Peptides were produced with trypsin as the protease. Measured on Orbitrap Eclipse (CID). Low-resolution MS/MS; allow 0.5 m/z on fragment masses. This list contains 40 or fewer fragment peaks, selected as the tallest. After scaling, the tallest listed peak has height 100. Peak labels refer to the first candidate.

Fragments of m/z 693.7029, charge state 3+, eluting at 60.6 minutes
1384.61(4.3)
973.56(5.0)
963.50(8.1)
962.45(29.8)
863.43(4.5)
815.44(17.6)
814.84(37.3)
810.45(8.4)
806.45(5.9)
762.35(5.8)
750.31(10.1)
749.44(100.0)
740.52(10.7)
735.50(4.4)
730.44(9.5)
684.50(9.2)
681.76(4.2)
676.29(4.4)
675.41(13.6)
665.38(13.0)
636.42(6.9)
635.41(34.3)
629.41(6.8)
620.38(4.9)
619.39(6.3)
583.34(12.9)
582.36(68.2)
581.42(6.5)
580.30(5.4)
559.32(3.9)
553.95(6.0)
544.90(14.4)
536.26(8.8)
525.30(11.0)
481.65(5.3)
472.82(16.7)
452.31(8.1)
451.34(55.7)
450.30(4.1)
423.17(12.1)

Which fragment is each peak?
451.34	y(1)
582.36	y(2)
810.45	y(4)
973.56	y(5)
559.32	y(7)^2
762.35	b(5)
863.43	b(6)
962.45	b(7)
481.65	b(7)^2
525.30	b(8)^2
553.95	b(9)^2
635.41	b(10)^2
1384.61	b(11)
749.44	b(12)^2
814.84	b(13)^2
472.82	b(7)-18^2
544.90	b(9)-18^2
740.52	b(12)-18^2
452.31	y(1)+i
583.34	y(2)+i
963.50	b(7)+i

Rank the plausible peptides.
[TMTpro]-SPDSATVSGYDIMK[TMTpro] (prob. 0.99)

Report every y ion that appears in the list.
y1, y2, y4, y5 and y7.

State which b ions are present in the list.
b5, b6, b7, b8, b9, b10, b11, b12 and b13.